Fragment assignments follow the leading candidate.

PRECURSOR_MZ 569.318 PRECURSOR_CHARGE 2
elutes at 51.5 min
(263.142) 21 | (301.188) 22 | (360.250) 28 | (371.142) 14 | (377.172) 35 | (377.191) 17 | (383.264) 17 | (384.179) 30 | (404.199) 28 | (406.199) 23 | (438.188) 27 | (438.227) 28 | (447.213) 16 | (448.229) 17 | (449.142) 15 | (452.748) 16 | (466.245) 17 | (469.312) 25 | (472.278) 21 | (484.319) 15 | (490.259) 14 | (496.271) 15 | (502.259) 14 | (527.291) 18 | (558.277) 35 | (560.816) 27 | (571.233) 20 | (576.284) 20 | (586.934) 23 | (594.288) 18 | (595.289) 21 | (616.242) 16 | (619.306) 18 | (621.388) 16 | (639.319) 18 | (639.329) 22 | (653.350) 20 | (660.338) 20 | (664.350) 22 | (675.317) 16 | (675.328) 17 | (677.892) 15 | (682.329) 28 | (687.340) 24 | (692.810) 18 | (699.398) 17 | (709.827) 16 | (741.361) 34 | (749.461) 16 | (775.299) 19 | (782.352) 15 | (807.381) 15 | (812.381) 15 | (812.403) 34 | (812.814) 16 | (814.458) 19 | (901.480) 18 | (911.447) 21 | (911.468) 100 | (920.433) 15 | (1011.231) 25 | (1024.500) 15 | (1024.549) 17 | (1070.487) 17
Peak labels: 447.213 (y5+), 560.816 (precursor-NH3++), 576.284 (y6-H2O+), 594.288 (y6+), 741.361 (y7+), 812.403 (y8+), 911.468 (y9+), 1024.549 (y10+)
Likeliest peptide: IIVAFFADGGK
ID confidence: 0.99
Close rivals: none
Modifications: none
Molecular formula: C55H84N12O14
Matched intensity: 19%
Protein match: PCI domain-containing protein (NEF87_003698, A0ABY6HV68)
Organism: Candidatus Lokiarchaeum
Precursor neutral mass: 1136.621 Da

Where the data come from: Organism(s): Candidatus Lokiarchaeum ossiferum. Experimental condition: material: formaldehyde-crosslinked cell lysate; treatment: IgG beads (control); extract: immunoprecipitation, on-bead digest. The protease used was trypsin. Spectra from timsTOF HT.